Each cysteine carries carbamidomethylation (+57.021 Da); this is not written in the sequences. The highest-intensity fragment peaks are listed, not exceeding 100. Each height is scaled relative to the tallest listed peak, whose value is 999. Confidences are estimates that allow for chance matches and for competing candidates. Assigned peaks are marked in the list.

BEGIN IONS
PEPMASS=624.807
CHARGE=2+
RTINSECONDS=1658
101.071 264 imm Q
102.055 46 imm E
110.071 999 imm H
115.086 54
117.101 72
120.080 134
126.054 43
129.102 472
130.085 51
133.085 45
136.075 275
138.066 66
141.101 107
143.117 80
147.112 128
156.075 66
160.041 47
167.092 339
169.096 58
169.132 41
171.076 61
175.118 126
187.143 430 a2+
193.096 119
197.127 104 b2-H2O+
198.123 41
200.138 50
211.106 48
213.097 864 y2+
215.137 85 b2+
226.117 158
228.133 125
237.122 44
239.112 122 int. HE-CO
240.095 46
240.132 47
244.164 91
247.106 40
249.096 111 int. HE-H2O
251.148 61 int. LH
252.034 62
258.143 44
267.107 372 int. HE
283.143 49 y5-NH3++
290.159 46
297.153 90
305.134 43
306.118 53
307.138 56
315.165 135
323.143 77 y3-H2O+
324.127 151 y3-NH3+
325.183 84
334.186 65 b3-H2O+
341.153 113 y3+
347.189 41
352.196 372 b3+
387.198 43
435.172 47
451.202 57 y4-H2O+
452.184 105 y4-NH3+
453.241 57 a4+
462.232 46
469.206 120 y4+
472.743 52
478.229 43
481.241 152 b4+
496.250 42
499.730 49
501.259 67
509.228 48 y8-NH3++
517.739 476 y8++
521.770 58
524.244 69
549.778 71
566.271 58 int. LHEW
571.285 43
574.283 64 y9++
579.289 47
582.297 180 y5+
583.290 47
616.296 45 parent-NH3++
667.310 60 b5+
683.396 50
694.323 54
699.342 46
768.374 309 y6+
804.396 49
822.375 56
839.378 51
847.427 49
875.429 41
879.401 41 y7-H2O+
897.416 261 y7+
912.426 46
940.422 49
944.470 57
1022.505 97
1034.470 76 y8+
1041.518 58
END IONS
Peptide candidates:
- TLHEWLQQHG [0.99]
Modified residues: none | Elemental formula: C56H81N17O16 | Theoretical neutral mass: 1247.6047 Da | Explained intensity: 55% | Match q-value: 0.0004 | Protein match: Multifunctional protein CAD (CAD, P27708) | Taxon: Homo sapiens | Cleavage: one end was not made by the enzyme | Residues the ladder does not order: H9-G10

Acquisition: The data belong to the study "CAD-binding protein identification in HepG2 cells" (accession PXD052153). The sample originates from Homo sapiens. Conditions of this sample: strain: HepG2; material: cell lysate; genotype: stable expression of FLAG-tagged CAD; treatment: pull-down with bait FLAG-CAD; extract: anti-FLAG M2 affinity purification, on-bead tryptic digest. The enzyme used for digestion was trypsin. Mass spectrometer: Q Exactive. Fragmentation method: HCD.